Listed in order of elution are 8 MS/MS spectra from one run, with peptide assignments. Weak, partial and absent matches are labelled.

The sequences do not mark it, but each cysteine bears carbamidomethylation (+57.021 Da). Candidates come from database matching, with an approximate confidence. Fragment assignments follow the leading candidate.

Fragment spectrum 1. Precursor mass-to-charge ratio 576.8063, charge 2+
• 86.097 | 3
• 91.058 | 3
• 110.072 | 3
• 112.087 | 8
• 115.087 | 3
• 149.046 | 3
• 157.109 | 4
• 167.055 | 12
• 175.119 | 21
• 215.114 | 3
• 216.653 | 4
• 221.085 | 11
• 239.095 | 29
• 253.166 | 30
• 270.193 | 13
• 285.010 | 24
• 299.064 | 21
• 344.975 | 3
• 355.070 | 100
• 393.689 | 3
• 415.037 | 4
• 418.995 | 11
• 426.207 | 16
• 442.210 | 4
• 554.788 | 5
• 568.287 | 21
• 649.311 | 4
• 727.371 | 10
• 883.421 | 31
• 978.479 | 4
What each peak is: 175.119 = y1, 649.311 = y7, 393.689 = y8 2+, 883.421 = y9, 442.210 = y9 2+, 270.193 = b2, 978.479 = b10, 157.109 = y1-H2O, 215.114 = y2-NH3, 253.166 = b2-NH3, 568.287 = precursor-NH3 2+, 86.097 = immonium L/I, 110.072 = immonium H, 112.087 = immonium R-NH3
Top hit: LRPHGGTAMGR [strong, 85%]
Modified residues: none
Precursor error: -0.1 ppm
Precursor neutral mass: 1151.598 Da

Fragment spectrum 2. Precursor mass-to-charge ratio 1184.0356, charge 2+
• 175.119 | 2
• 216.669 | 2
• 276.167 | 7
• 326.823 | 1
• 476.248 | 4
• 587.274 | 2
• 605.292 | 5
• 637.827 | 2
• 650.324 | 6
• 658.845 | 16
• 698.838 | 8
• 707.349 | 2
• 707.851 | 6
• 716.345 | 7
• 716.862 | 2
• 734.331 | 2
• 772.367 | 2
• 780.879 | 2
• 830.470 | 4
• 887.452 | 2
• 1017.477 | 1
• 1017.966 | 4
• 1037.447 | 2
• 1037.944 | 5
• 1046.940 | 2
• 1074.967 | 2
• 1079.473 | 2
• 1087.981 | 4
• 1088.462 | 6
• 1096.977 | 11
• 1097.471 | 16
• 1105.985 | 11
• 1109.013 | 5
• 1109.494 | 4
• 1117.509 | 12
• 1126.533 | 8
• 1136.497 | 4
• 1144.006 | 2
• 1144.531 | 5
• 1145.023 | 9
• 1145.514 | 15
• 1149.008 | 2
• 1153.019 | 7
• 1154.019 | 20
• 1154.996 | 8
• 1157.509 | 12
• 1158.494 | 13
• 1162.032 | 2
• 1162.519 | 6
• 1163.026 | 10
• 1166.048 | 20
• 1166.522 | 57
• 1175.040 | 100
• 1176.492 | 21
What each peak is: -
Top hit: no peptide assigned
Precursor neutral mass: 2366.057 Da

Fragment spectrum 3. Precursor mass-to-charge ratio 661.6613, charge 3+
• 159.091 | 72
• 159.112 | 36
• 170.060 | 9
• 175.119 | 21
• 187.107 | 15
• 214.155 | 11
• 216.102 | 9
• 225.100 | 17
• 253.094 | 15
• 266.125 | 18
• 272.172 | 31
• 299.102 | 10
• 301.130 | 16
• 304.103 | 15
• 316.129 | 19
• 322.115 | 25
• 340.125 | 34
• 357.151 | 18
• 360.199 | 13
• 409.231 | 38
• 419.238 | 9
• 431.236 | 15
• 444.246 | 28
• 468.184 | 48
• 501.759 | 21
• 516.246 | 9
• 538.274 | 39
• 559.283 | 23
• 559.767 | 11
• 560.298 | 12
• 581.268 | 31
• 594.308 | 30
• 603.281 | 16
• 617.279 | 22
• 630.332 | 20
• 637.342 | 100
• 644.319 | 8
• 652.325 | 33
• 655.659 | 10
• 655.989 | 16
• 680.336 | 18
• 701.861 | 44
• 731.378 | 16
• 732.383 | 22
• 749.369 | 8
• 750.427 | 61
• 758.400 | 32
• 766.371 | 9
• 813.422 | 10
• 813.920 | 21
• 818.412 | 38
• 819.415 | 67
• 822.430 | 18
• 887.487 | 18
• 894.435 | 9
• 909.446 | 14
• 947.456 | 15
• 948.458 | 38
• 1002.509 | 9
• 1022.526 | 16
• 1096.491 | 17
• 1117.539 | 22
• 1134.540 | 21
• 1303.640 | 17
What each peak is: -
Top hit: unassigned
Precursor neutral mass: 1981.962 Da
A peptide near this m/z would explain some peaks: SVWESTAQAGAGR (2+), giving 175.119 = y1, 187.107 = b2, 360.199 = y4, 431.236 = y5, 630.332 = y7, 731.378 = y8, 818.412 = y9, 947.456 = y10

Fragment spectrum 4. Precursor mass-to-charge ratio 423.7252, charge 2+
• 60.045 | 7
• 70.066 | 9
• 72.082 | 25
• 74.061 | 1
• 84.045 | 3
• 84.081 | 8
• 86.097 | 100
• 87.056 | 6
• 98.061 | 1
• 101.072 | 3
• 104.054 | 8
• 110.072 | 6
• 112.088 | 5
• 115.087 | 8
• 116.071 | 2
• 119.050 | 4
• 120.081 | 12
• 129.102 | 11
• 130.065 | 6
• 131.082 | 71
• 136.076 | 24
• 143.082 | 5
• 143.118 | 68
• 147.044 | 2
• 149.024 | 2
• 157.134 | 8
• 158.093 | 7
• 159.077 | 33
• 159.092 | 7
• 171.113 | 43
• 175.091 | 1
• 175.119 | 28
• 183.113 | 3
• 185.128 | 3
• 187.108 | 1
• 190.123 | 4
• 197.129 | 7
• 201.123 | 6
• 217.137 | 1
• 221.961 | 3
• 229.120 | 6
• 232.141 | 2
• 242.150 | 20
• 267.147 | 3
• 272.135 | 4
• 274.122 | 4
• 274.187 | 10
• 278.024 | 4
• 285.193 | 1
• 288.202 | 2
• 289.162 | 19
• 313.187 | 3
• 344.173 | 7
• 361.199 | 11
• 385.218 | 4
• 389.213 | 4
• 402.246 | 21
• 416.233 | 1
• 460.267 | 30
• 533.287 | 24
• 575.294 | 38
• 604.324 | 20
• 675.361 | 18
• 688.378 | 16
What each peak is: -
Top hit: no confident match
Precursor neutral mass: 845.436 Da
A peptide near this m/z would explain some peaks: GLAAMLGGR (2+), giving 171.113 = b2, 175.119 = y1, 232.141 = y2, 242.150 = b3, 289.162 = y3, 313.187 = b4, 402.246 = y4, 533.287 = y5, 604.324 = y6, 675.361 = y7

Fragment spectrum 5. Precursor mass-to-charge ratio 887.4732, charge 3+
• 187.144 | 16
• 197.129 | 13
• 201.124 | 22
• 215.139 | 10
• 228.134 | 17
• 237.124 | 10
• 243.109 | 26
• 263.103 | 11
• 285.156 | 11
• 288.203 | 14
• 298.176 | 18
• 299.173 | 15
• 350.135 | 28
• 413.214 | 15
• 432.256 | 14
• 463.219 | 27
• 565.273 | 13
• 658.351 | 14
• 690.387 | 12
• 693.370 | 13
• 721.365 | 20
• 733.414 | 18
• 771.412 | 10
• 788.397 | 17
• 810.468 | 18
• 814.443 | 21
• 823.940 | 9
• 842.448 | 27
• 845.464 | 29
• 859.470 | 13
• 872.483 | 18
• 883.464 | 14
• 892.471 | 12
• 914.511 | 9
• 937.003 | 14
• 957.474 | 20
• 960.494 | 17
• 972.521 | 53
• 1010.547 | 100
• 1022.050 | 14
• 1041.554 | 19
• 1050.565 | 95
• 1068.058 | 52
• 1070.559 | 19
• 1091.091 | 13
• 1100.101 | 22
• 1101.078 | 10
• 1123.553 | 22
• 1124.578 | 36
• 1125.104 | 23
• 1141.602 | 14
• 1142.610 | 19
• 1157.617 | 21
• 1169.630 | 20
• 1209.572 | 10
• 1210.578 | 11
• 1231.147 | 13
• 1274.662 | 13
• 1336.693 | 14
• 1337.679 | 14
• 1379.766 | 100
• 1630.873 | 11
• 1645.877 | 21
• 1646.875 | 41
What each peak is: 432.256 = y4, 810.468 = y16 2+, 1010.547 = y20 2+, 1068.058 = y21 2+, 285.156 = b3, 413.214 = b4, 859.470 = y17-NH3 2+
Top hit: AVNQIDPTSDAGRPPLPASILDSVAR [weak, 60%]
Precursor neutral mass: 2659.398 Da

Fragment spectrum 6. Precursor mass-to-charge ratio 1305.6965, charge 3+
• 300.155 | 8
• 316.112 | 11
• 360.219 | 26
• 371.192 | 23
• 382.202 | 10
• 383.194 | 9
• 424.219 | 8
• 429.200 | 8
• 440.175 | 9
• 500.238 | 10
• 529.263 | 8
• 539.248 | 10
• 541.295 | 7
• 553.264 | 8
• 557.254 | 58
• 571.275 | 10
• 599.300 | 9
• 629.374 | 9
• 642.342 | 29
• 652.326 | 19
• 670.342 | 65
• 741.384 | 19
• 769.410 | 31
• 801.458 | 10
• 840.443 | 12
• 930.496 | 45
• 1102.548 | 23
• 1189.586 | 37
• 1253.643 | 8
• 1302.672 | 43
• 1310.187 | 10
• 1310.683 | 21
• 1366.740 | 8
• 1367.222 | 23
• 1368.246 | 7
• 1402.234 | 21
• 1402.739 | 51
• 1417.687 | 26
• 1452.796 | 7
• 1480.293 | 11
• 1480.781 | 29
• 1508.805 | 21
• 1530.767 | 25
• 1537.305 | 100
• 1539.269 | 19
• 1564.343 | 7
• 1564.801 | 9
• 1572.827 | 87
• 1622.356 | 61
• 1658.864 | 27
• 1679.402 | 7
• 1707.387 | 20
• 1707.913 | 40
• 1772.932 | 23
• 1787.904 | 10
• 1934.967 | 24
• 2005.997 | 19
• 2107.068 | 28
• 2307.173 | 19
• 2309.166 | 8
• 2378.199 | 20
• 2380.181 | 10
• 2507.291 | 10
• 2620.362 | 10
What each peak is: -
Top hit: unknown
Precursor neutral mass: 3914.068 Da

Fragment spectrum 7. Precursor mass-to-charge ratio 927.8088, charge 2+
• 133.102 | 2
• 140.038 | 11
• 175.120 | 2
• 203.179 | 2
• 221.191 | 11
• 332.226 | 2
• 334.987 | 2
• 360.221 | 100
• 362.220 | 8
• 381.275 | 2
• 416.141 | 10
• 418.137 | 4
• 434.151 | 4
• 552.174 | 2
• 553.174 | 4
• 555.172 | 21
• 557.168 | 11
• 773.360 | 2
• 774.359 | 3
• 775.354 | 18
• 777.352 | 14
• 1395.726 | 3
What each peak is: -
Top hit: no reliable match
Precursor neutral mass: 1853.603 Da

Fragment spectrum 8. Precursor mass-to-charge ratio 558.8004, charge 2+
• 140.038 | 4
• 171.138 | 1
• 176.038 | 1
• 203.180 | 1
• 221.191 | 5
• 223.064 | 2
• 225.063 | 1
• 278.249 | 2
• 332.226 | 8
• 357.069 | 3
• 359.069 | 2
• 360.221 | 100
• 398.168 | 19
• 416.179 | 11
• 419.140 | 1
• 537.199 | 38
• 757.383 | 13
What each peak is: -
Top hit: no confident match
Precursor neutral mass: 1115.586 Da

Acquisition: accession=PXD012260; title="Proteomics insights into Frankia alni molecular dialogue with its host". Sample from Frankia alni ACN14a. Sample conditions: strain: ACN14a. The digesting enzyme was trypsin. Instrument | Q Exactive.